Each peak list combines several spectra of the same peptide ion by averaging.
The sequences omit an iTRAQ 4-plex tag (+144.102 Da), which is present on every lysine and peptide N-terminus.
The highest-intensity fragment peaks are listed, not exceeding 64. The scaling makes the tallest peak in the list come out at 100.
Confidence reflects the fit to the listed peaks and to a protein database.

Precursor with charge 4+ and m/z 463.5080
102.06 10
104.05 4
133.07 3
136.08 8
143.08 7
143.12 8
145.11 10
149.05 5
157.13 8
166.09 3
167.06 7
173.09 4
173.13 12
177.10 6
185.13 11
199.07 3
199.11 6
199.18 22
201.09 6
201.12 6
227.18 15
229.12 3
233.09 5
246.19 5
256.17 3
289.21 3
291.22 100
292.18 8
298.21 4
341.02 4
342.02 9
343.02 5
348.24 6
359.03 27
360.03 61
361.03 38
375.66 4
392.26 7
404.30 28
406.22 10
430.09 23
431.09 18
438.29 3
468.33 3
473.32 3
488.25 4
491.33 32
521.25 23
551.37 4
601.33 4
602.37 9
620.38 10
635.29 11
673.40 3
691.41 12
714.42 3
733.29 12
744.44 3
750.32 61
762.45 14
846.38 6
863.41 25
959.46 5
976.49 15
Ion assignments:
291.22: y1 +K
404.30: y2 +L
491.33: y3 +S
620.38: y4 +E
691.41: y5 +A
762.45: y6 +A
292.18: b1 +F
406.22: b2 +N
521.25: b3 +D
635.29: b4 +N
750.32: b5 +D
863.41: b6 +L
976.49: b7 +L
473.32: y3-H2O
602.37: y4-H2O
673.40: y5-H2O
744.44: y6-H2O
733.29: b5-NH3
846.38: b6-NH3
959.46: b7-NH3
143.08: internal AA
157.13: internal LA-CO
173.09: internal AE-CO
173.13: internal SL-CO
185.13: internal LA
199.18: internal LL-CO
201.09: internal AE
201.12: internal SL
227.18: internal LL
229.12: internal DL
256.17: internal LAA
298.21: internal LLA
102.06: imm E
145.11: intact tag
Hits: {"FNDNDLLLAAESLK": "very strong, 99%"}
Modifications: only the fixed ones
Chemical formula: C77[13C]6H135N19[15N]2O26

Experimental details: Organism: Plasmodium falciparum. Ions fragmented via HCD.